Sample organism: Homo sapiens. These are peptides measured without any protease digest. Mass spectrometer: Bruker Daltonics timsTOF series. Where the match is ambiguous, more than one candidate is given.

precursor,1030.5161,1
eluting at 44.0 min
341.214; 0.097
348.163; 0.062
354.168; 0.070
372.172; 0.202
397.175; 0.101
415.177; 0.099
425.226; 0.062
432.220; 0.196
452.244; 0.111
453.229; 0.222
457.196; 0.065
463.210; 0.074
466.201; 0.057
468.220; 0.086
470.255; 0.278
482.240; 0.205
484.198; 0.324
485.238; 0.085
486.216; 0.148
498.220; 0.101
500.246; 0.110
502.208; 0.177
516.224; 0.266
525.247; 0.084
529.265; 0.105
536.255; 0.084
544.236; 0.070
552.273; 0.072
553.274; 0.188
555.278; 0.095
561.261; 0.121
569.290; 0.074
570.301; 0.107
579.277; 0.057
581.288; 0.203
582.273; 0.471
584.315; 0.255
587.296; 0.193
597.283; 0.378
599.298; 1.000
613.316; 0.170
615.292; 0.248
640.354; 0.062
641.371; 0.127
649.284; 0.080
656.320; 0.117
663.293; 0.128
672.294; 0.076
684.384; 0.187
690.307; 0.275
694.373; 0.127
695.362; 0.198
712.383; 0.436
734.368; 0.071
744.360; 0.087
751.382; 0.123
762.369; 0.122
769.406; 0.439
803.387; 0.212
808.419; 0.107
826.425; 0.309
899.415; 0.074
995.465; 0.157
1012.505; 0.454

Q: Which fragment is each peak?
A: 341.214 -> b3, 354.168 -> int. IEE-H2O, 372.172 -> int. IEE, 432.220 -> y4, 452.244 -> b4-H2O, 453.229 -> b4-NH3, 470.255 -> b4, 561.261 -> y5, 581.288 -> b5-H2O, 582.273 -> b5-NH3, 599.298 -> b5, 672.294 -> y6-H2O, 684.384 -> a6, 690.307 -> y6, 694.373 -> b6-H2O, 695.362 -> b6-NH3, 712.383 -> b6, 751.382 -> b7-H2O, 769.406 -> b7, 803.387 -> y7, 808.419 -> b8-H2O, 826.425 -> b8, 1012.505 -> precursor-H2O

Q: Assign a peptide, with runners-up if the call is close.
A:
1) QVIEELGGW 99%

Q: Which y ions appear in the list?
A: y4, y5, y6 and y7.

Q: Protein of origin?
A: Kell blood group glycoprotein (KEL, P23276), residues 171 to 179.

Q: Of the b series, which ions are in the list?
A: b3, b4, b5, b6, b7 and b8.

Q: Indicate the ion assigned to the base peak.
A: m/z 599.298 is b5: the first 5 residues (QVIEE), charge 1+.